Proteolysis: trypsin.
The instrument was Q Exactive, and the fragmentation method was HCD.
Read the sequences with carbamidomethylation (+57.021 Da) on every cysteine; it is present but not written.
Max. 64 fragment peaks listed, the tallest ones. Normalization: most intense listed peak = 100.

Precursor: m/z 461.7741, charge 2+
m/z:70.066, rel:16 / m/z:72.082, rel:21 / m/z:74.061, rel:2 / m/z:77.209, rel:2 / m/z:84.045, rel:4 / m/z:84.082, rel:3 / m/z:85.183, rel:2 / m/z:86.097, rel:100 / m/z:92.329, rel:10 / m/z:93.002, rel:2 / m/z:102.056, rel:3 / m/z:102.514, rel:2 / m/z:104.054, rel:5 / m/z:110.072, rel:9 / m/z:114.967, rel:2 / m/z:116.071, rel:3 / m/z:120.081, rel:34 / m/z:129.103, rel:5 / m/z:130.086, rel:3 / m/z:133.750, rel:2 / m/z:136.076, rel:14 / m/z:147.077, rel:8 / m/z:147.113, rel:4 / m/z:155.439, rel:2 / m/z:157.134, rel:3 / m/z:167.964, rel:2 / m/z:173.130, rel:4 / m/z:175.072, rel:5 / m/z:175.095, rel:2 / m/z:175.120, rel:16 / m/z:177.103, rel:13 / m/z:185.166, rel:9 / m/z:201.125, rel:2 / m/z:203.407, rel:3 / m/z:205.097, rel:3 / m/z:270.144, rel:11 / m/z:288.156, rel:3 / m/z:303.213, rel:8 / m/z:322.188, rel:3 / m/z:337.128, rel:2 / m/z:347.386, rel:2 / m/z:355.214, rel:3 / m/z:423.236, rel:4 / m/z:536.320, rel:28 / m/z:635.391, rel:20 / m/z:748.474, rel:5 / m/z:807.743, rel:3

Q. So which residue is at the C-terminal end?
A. Arginine (R)

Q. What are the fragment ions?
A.
| m/z | ion |
|---|---|
| 72.082 | imm V |
| 74.061 | imm T |
| 86.097 | imm L/I |
| 120.081 | imm F |
| 147.077 | a2+ |
| 173.130 | int. SI-CO |
| 175.072 | b2+ |
| 175.120 | y1+ |
| 201.125 | int. SI |
| 270.144 | b3-H2O+ |
| 288.156 | b3+ |
| 322.188 | y2+ |
| 423.236 | y3+ |
| 536.320 | y4+ |
| 635.391 | y5+ |
| 748.474 | y6+ |

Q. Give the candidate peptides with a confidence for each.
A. SSIVLTFR, almost certain

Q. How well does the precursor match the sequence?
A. Theoretical m/z 461.7715; mass error +5.7 ppm.